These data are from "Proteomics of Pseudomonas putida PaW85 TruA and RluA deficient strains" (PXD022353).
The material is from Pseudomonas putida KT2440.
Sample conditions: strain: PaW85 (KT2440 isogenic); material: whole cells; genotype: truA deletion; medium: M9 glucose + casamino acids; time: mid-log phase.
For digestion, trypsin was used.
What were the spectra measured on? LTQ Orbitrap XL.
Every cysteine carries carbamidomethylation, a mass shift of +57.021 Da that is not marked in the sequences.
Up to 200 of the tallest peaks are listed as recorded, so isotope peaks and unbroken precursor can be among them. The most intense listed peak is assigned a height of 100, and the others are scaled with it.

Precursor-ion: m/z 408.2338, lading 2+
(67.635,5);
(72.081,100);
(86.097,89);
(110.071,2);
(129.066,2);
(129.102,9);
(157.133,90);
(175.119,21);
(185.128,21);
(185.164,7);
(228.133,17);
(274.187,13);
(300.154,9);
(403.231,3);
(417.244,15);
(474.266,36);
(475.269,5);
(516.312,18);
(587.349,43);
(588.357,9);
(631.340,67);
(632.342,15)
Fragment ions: imm. V at 72.08, a2 at 157.13, imm. L/I at 86.10, y5 at 631.34, b2 at 185.13, y1 at 175.12, y4 at 516.31, y5 iso1 at 632.34, y3 at 417.24, b3 at 300.15
Suggested sequence: ALDVIER
Estimated confidence: moderate, 75%
Alternatives: other [very low, 25%]
Probable co-eluting peptide: AGVLAEVR [z=2] - b2 at 129.07, b3 at 228.13, y2 at 274.19, y3 at 403.23, y4 at 474.27, y5 at 587.35